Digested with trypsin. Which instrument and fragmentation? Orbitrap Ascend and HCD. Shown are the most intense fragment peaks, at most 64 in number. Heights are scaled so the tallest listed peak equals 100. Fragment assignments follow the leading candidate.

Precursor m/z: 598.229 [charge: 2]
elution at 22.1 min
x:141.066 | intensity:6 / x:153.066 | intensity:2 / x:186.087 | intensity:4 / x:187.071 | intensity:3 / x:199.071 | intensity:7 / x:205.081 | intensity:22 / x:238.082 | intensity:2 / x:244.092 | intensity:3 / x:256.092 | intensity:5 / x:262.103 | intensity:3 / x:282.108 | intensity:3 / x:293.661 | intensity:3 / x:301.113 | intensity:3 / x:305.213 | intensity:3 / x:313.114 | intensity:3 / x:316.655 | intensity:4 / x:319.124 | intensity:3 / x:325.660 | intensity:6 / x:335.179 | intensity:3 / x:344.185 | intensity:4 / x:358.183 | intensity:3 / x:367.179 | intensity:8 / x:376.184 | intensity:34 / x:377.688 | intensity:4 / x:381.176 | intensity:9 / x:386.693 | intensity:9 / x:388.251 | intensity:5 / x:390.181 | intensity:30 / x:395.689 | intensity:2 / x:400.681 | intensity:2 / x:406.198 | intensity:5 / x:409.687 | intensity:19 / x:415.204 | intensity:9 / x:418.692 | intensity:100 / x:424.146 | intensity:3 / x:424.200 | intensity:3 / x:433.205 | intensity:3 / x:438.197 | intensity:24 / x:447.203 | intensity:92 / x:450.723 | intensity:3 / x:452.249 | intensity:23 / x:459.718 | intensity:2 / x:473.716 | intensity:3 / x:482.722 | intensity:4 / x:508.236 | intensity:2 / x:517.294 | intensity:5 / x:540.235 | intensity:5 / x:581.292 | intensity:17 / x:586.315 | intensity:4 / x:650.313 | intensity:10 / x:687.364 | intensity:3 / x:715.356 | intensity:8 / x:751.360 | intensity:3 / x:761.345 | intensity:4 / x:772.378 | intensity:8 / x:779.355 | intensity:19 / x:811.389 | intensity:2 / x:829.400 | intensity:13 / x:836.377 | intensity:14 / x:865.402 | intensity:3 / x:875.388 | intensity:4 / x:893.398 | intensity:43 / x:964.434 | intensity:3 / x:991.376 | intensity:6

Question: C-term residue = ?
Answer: The residue is aspartate (D).

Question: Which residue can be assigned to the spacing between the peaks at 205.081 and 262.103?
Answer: The match is glycine (G): gap 57.022, residue mass 57.021.

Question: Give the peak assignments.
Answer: 205.08 y2 +AD | 262.10 y3 +G | 319.12 y4 +G | 452.25 b1 +[+304.2071]-M[+15.9949] | 581.29 b2 +E | 991.38 b6 | 187.07 y2-H2O | 244.09 y3-H2O | 301.11 y4-H2O | 517.29 b2-CH4SO | 650.31 b3-H3PO4 | 779.36 b4-H3PO4 | 836.38 b5-H3PO4 | 893.40 b6-H3PO4 | 964.43 b7-H3PO4 | 186.09 int GGA | 305.21 whole tag

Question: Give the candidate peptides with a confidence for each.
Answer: [+304.2071]-M[+15.9949]ES[+79.9663]EGGAD, 0.99

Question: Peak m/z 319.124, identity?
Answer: The identity of the m/z 319.124 peak is y4: the last 4 residues (GGAD), charge 1+.

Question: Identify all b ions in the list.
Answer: b1, b2 and b6.

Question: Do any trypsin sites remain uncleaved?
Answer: Missed sites: 0.